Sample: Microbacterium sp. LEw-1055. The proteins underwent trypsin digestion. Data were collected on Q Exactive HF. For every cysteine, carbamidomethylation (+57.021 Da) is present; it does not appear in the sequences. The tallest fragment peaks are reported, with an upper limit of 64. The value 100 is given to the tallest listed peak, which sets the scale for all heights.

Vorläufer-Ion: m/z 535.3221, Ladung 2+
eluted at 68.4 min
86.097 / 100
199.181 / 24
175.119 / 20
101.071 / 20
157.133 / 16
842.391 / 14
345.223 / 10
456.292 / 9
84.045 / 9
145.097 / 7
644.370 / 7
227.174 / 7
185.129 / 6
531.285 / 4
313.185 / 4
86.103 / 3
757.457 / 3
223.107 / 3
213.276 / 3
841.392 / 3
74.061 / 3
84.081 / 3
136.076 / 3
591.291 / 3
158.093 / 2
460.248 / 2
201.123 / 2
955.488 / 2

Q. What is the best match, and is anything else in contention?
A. ALQLLLQDR, 0.95

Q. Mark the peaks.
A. 175.119 -> y1; 531.285 -> y4; 644.370 -> y5; 757.457 -> y6; 185.129 -> b2; 313.185 -> b3; 158.093 -> y1-NH3; 157.133 -> a2; 84.045 -> immonium Q-NH3; 86.097 -> immonium L/I; 101.071 -> immonium Q
Apparently also in the isolation window: ILSYMDIGR, charge 2, m/z 534.28; its peaks: 227.174 -> b2; 345.223 -> y3; 460.248 -> y4; 591.291 -> y5; 841.392 -> y7